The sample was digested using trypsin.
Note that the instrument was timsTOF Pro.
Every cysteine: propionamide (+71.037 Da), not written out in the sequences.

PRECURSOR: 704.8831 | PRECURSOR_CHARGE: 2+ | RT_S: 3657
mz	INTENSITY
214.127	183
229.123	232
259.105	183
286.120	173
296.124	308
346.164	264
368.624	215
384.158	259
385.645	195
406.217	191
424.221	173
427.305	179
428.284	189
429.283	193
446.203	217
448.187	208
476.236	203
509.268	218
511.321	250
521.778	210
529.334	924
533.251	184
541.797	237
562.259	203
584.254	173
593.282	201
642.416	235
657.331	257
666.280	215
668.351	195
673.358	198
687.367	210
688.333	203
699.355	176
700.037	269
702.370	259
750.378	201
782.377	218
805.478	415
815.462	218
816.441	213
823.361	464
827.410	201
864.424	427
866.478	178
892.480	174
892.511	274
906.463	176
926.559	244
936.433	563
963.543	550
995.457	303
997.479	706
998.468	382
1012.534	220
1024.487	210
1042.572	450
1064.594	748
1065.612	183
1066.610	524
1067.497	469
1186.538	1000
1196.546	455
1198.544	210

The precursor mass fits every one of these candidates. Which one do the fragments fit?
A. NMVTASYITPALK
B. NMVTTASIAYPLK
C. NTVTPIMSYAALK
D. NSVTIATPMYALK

Option A, NMVTASYITPALK. In terms of matched b and y ions, the counts are 8 for A, 3 for B, 0 for C and 1 for D.

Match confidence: confident, 99%
Identified fragments: {"529.33": "y5", "1064.59": "y10", "963.54": "y9", "805.48": "y7", "892.51": "y8", "511.32": "y5-H2O", "642.42": "y6", "446.20": "b4", "428.28": "y4"}